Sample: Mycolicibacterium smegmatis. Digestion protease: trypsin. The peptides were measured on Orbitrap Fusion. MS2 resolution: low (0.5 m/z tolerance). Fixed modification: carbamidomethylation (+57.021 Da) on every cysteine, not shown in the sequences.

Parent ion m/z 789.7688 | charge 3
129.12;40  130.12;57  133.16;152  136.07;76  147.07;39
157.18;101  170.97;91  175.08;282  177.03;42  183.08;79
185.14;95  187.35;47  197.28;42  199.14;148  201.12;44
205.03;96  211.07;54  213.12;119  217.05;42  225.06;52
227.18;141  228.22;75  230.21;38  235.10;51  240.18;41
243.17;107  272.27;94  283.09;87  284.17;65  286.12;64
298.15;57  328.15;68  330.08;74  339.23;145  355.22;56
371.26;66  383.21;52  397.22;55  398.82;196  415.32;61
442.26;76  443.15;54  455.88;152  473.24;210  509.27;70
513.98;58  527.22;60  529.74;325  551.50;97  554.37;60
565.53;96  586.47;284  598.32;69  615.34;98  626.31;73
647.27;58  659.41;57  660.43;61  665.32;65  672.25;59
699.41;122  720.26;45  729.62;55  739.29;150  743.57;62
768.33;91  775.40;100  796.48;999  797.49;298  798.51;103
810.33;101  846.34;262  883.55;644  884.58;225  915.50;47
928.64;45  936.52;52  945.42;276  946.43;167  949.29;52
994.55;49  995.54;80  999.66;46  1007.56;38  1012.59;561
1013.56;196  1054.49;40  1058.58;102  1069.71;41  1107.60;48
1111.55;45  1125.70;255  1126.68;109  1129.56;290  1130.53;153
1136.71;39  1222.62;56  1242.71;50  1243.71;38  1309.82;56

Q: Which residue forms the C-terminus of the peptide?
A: R, arginine.

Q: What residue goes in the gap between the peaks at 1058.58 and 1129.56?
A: The gap is 70.98, which matches alanine (A), residue mass 71.04.

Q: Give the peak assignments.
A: 796.48 is y_7, 883.55 is y_8, 1012.59 is y_9, 529.74 is b_10 2+, 797.49 is y_7 isotope, 1129.56 is b_11, 586.47 is y_5, 175.08 is y_1, 945.42 is b_9, 846.34 is b_8, 1125.70 is y_10, 884.58 is y_8 isotope, 473.24 is b_9 2+, 1013.56 is y_9 isotope, 398.82 is y_7 2+, 946.43 is b_9 isotope, 1130.53 is b_11 isotope, 699.41 is y_6, 1126.68 is y_10 isotope, 1058.58 is b_10, 157.18 is y_1-H2O, 775.40 is b_7, 565.53 is b_11 2+, 205.03 is b_2, 995.54 is y_9-NH3, 442.26 is y_8 2+, 647.27 is b_6, 1309.82 is y_12, 1242.71 is b_12, 994.55 is y_9-H2O, 1111.55 is b_11-H2O, 201.12 is y_3 2+, 177.03 is a_2, 1243.71 is b_12 isotope

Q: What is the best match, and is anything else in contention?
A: {"FGDPETQAVLALLESPLGQLLR": "99%"}

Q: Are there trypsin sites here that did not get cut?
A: Count: 0.